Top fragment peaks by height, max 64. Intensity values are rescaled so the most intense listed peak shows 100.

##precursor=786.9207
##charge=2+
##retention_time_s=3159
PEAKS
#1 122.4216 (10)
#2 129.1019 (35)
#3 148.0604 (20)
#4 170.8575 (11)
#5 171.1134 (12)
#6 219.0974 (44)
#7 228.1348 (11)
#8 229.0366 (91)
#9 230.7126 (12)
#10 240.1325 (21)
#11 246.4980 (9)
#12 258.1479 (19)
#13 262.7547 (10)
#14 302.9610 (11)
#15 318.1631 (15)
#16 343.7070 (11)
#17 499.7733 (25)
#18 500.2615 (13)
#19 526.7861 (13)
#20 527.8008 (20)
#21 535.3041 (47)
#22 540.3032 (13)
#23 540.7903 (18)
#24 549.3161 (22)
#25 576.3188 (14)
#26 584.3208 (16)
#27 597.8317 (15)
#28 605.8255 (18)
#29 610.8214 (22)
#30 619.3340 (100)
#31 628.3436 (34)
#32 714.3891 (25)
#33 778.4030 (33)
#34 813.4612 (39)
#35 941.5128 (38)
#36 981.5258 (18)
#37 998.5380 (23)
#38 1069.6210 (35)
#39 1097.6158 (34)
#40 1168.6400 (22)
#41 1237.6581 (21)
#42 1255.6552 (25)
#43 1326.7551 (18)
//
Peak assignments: nothing assigned
Candidates, best first: unassigned
Neutral mass: 1571.827 Da

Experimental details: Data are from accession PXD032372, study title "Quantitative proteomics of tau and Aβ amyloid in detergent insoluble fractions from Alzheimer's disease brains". Organism of origin: Homo sapiens. Experimental condition: material: frontal cortex; clinical group: Alzheimer's disease. The digestion used Lys-N. The measurements used Orbitrap Eclipse as the mass spectrometer and HCD for fragmentation.